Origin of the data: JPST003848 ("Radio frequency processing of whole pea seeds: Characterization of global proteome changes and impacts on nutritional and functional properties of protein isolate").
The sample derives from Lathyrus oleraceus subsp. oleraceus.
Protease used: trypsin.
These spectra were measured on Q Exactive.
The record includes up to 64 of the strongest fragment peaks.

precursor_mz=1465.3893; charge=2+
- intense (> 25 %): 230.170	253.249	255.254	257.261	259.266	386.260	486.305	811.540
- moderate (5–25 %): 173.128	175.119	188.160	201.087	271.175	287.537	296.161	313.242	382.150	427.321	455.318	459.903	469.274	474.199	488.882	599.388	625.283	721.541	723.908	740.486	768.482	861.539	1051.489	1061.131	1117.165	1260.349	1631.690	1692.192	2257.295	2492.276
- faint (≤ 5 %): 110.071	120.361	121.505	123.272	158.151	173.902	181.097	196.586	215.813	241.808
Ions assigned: 175.119 y1, 486.305 y4, 599.388 y5, 811.540 y7, 201.087 b2, 768.482 b5, 271.175 y2-NH3, 469.274 y4-NH3, 296.161 b3-H2O, 740.486 a5, 230.170 tag ion
First choice: [Acetyl]-ASLPK[TMT6plex]PTPLLK[TMT6plex]DELDIVIPTIR
ID confidence: 90%
Competing matches: none in contention
Calculated monoisotopic mass: 2928.7669 Da | Error: -1.0 ppm | Share of listed intensity explained: 33% | Protein: Probable UDP-arabinopyranose mutase 1 (UPTG, O04300) | Protein positions: 2-23 | Precursor neutral mass: 2928.764 Da